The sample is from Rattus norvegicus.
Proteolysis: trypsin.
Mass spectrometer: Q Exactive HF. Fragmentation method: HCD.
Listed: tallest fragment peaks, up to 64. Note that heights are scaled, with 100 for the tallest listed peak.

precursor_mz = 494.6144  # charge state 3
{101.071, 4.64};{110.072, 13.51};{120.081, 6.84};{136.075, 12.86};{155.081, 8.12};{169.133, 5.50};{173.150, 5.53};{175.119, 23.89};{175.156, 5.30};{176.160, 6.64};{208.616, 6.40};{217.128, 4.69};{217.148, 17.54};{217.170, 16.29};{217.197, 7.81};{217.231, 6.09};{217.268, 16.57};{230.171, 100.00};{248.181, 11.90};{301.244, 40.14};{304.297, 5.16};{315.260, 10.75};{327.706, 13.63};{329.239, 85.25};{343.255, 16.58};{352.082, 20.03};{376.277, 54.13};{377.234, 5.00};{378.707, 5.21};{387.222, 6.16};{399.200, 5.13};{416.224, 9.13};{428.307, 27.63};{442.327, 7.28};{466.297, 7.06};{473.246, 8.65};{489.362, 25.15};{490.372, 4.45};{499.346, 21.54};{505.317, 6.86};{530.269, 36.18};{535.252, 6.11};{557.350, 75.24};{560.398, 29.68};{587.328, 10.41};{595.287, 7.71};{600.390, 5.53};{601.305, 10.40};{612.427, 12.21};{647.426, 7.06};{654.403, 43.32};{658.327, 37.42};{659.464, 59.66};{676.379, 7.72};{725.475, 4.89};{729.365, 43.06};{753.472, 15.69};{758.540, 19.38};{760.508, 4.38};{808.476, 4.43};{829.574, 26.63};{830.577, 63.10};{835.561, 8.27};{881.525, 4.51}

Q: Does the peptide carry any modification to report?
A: Yes. What should be reported: a TMT 6/10/11-plex tag on the N-terminus.

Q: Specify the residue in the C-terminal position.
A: That is arginine (R).

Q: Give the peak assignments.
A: 175.119 is y1 +R; 416.224 is y4 +PGS; 208.616 is y4++; 473.246 is y5 +G; 530.269 is y6 +G; 601.305 is y7 +A; 658.327 is y8 +G; 729.365 is y9 +A; 343.255 is b1 +[TMT6plex]-L; 442.327 is b2 +V; 557.350 is b3 +D; 654.403 is b4 +P; 753.472 is b5 +V; 881.525 is b7 +AG; 399.200 is y4-NH3; 315.260 is a1; 725.475 is a5; 230.171 is intact tag

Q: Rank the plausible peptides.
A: [TMT6plex]-LVDPVAGAGGPGSR
Estimated probability: 0.99

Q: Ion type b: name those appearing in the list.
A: b1, b2, b3, b4, b5 and b7.